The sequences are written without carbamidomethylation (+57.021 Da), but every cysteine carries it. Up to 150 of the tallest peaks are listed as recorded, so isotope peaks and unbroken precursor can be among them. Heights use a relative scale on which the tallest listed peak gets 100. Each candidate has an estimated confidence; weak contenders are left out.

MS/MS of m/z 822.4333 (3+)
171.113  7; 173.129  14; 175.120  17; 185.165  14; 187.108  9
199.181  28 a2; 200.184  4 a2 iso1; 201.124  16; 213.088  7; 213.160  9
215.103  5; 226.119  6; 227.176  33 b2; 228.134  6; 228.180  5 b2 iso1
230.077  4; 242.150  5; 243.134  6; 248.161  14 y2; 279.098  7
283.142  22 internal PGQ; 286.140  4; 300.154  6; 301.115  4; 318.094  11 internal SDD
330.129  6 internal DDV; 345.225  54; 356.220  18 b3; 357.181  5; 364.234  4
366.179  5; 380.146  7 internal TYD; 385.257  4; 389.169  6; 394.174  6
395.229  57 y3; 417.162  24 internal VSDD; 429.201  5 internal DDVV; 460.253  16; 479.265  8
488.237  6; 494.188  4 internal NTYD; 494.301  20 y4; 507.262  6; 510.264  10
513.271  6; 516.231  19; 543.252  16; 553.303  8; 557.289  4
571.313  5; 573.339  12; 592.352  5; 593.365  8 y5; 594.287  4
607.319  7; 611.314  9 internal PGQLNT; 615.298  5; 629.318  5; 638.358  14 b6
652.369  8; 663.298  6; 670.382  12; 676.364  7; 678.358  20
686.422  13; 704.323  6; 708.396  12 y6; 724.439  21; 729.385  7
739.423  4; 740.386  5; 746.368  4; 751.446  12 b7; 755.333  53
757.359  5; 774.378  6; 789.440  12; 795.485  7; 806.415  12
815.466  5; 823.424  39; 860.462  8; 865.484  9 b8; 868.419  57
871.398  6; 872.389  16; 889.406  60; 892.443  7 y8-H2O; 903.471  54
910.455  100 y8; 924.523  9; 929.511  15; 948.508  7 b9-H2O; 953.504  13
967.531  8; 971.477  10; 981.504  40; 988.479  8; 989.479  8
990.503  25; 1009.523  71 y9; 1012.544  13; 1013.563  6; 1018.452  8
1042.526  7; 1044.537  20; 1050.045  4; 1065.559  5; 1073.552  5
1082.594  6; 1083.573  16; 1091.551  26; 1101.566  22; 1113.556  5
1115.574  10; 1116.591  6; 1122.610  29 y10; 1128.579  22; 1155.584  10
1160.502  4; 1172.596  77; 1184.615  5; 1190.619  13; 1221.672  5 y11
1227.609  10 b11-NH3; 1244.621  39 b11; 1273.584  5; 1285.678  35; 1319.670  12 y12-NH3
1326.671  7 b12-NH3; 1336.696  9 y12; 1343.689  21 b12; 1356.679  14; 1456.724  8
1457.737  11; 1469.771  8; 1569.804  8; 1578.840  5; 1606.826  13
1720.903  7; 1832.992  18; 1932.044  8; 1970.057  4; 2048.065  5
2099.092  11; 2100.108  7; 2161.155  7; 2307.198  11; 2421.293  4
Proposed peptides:
- ILEPGQLNTYDVLVSDDVVFTK 0.99
Chemical formula: C112H177N25O37
Mass error: +1.8 ppm
Share of listed intensity explained: 31%
Backbone bonds with an ion: 15 of 21
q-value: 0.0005
From protein: Large ribosomal subunit protein uL4 (rplD, A0ABY3Z4Y5)
Position in protein: 175-196
Taxon: Streptomyces rimosus
Peptide ends: one end was not made by the enzyme

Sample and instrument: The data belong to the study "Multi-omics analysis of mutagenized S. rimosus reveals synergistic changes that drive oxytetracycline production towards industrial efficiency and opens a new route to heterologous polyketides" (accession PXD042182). Derived from Streptomyces rimosus subsp. rimosus. Conditions of this sample: material: cells. Proteolytic enzyme: trypsin. Recorded on Q Exactive HF. The software merged each recognised isotope cluster into one peak at charge 1.